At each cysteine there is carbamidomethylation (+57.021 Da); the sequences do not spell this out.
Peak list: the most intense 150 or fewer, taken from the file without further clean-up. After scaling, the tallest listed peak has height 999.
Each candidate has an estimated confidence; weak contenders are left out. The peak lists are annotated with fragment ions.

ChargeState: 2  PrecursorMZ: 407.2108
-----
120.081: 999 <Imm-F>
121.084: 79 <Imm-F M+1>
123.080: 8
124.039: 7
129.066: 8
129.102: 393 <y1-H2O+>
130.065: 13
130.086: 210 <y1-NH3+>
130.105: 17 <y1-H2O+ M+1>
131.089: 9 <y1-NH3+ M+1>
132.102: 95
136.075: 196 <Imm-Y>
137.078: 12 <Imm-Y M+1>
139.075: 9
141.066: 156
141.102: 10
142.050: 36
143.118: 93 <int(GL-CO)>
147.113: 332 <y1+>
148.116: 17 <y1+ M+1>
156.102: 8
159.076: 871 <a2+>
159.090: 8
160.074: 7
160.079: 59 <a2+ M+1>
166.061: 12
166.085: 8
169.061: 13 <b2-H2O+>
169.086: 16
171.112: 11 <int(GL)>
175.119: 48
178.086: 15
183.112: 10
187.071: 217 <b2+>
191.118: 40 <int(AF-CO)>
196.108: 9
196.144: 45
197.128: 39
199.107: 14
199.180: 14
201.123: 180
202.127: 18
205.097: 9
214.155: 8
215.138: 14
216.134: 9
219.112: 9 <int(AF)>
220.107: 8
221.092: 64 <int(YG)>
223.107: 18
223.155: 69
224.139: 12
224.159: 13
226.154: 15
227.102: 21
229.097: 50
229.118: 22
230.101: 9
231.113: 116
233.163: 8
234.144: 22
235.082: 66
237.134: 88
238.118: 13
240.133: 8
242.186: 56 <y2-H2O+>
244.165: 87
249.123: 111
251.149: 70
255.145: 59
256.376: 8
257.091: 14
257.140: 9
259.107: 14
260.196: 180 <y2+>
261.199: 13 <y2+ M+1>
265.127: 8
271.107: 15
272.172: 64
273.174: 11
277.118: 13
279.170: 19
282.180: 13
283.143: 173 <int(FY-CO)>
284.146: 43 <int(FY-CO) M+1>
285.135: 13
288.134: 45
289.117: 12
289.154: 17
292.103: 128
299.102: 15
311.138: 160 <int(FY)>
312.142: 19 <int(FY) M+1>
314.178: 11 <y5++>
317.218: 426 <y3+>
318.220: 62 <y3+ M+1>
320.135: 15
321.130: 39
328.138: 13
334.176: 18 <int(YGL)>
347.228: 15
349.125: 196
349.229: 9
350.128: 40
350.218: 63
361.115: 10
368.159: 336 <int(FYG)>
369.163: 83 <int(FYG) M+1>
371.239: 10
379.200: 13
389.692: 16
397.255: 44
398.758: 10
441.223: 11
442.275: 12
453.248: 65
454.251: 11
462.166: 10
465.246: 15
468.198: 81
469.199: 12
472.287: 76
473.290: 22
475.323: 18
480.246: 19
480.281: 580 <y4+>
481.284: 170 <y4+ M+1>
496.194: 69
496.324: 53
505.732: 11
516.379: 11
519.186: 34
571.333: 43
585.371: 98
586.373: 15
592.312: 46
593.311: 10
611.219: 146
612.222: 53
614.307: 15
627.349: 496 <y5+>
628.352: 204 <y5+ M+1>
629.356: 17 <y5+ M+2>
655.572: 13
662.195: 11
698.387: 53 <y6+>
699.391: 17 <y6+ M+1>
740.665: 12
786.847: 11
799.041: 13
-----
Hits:
1) DAFYGLK, high, 99%
Modifications: none
Monoisotopic mass: 812.4069 Da
Share of listed intensity explained: 65%
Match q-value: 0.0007
From protein: Chitin synthase 3 (CHS3, P29465)
Location: 351-357
Organism: Saccharomyces cerevisiae
Measured neutral mass: 812.407 Da

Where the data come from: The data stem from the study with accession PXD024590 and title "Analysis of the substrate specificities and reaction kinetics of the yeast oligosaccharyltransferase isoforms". The sample derives from Saccharomyces cerevisiae. Immunopurified OST complexes (Ost4-1D4 tag) digested by FASP with trypsin; for site occupancy, peptides deglycosylated with EndoH; C18 ZipTip desalting; nanoLC C18 on Q Exactive, HCD data-dependent MS/MS (400–2000 m/z for occupancy, 800–2000 m/z for glycoprofiling). Sample details: strain: BY4742 derivative; material: purified oligosaccharyltransferase complex; genotype: OST3 complex only (ost6 deletion, OST3 overexpression, OST4-1D4 tag); extract: tryptic peptides, EndoH deglycosylated. Proteins were subjected to digestion with trypsin. Spectra were acquired by HCD fragmentation; the instrument was Q Exactive.